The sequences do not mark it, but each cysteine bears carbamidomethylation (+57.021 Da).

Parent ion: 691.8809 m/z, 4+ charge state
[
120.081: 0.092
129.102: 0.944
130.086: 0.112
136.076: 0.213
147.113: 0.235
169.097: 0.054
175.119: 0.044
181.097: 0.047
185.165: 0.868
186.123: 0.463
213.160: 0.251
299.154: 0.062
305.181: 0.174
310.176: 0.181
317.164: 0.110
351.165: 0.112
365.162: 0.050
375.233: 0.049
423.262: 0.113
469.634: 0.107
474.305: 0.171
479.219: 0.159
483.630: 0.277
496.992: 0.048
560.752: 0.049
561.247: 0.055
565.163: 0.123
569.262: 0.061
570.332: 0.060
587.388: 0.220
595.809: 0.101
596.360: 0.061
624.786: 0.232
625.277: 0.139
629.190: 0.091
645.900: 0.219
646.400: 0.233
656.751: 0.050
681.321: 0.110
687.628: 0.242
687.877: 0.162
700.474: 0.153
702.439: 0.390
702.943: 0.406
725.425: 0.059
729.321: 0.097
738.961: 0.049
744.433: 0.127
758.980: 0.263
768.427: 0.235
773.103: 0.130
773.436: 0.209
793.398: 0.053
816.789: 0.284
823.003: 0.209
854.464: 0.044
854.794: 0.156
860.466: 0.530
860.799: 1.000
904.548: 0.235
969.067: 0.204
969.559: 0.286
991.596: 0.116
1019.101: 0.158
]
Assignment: GKMMSGHVEYQILVVTRLAAFKSAK
Assignment confidence: 0.99
Explained intensity: 73% | Organism: Homo sapiens | Observed mass: 2763.494 Da | Order taken from the database: G1-K2, S5-H7, V15-T16, R17-K22, S23-A24
Fragment annotation:
y23(3+) 13C: 860.799
y1-H2O: 129.102
internal LV-CO: 185.165
y23(3+): 860.466
b2: 186.123
y13(2+) 13C: 702.943
y13(2+): 702.439
y22(3+): 816.789
y14(2+): 758.980
internal LV: 213.160
parent-NH3(4+): 687.628
y16(2+): 904.548
y1: 147.113
y12(2+) 13C: 646.400
b11(2+): 624.786
y12(2+): 645.900
Imm-Y: 136.076
y15(2+): 823.003
y21(3+) 13C: 773.436
y17(2+): 969.067
y3: 305.181
parent-NH3(4+) 13C: 687.877
b9(2+): 479.219
y21(3+): 773.103
y9: 991.596
y1-NH3: 130.086
b12(2+): 681.321
b3: 317.164
b7: 729.321
Imm-F: 120.081
b3-H2O: 299.154
y11(2+): 596.360
b2-NH3: 169.097
b7(2+): 365.162
b10(2+): 560.752

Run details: The biological material was derived from Homo sapiens. The protein sample was treated with trypsin for digestion. Tandem mass spectra were obtained by HCD.